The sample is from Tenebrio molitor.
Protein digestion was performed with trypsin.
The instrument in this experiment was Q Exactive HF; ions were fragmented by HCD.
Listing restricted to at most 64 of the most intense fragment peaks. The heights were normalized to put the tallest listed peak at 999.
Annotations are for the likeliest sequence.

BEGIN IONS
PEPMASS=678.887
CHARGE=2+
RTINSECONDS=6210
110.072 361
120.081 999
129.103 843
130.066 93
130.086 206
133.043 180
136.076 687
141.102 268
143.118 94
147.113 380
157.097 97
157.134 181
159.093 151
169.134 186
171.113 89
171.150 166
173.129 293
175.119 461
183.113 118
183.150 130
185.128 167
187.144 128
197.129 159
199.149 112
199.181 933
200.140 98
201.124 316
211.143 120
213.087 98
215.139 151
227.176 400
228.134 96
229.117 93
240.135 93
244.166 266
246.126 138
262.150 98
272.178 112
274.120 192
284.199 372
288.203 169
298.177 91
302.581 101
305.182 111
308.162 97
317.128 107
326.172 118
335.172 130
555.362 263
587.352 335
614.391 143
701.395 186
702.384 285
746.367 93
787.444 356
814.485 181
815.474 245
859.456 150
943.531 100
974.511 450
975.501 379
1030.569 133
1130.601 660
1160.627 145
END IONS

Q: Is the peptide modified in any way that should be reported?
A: Affirmative: carbamidomethylation on C5.

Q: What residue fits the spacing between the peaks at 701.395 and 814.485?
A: Here the gap is 113.090, a match for leucine or isoleucine (L/I) with its residue mass of 113.084.

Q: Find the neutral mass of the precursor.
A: That works out to 1355.759 Da: (m/z − 1.00728) × 2.

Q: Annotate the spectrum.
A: a2 = 199.181, y10 = 1130.601, y1 = 175.119, y8 = 974.511, b2 = 227.176, b3 = 284.199, y5 = 587.352, y6 = 701.395, y7 = 814.485, imm. C(cam) = 133.043, int(GVC(+57.02)) = 317.128

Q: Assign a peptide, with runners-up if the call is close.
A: IIGVC(+57.02)LNGILER, probability 99%

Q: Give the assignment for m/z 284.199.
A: You are looking at b3 at m/z 284.199, which corresponds to the first 3 residues (IIG), charge 1+.